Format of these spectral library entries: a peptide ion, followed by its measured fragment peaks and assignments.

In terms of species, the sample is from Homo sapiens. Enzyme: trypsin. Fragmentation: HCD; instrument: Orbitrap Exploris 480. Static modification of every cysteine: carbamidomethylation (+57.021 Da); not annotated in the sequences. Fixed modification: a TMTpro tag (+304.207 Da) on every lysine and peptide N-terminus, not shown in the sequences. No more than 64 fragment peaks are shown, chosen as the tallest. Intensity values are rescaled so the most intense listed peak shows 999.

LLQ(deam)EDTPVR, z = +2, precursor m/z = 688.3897
110.071 137
115.086 39
120.080 96
135.629 40
136.075 90
158.092 77 y1-NH3
169.133 80
171.076 47
175.119 418 y1
197.128 75
230.170 234
232.176 72
288.202 37
304.161 105
305.214 273 cleaved tag
323.224 194
348.256 82
354.213 179 y3-NH3
371.240 130 y3
376.251 307
388.287 95
390.302 70 a1
418.298 233 b1
428.261 223
433.272 35
447.287 786
451.319 379
472.287 999 y4
502.329 55
531.382 96 b2
562.351 40
580.362 200
584.302 91
587.313 106 y5
612.297 145
660.425 107 b3
666.376 64
674.414 37
679.384 42 prec-H2O 2+
683.334 122
693.445 215
716.355 122 y6
764.482 444
789.466 74 b4
845.398 85 y7
904.492 454 b5
958.481 141 y8
1005.540 119 b6
1071.569 47
1128.589 39
1146.609 109
1174.619 53
1176.633 49
1198.617 47
1200.627 43
1201.624 75
1202.631 82
1203.631 106
1214.635 93
1215.639 317
1218.649 616
1220.653 833
1246.645 51
1248.643 51
Reliability: 99%

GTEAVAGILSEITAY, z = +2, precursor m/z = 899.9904
111.509 16
136.075 15 Imm-Y
143.118 40 int AV-CO
145.097 52 int TA-CO
147.076 14
171.112 16 int AV
173.092 48 int TA
182.081 38 y1
183.112 19 int LS-H2O
189.087 18 int SE-CO
197.128 46 int IT-H2O
199.071 18 int SE-H2O
201.123 22 int LS
214.155 16
215.139 39 int IT
217.081 59 int SE
228.134 12 int VAG
242.149 18 int AVA
253.118 24 y2
268.165 14
284.160 12
284.196 12 int GIL
296.196 20
308.160 24
312.155 43 int LSE-H2O
326.170 21
330.165 28 int LSE
332.185 47
353.217 18
354.165 14 y3
372.713 12
381.719 219
395.192 17
408.232 36
413.202 37
417.237 266
431.213 17 int SEIT
445.247 20
445.748 464
463.283 13 b2
488.292 25
502.290 168
558.832 24
592.325 60 b3
593.342 13
602.347 20
635.367 12 a4
662.359 11
663.362 247 b4
734.435 29 a5
744.420 26 b5-H2O
761.427 12
762.430 297 b5
833.467 259 b6
872.478 12 b7-H2O
889.485 36
890.488 999 b7
975.577 45 a8
1003.572 331 b8
1116.656 111 b9
1185.677 19 b10-H2O
1203.687 30 b10
1314.719 28 b11-H2O
1332.732 31 b11
Reliability: 99%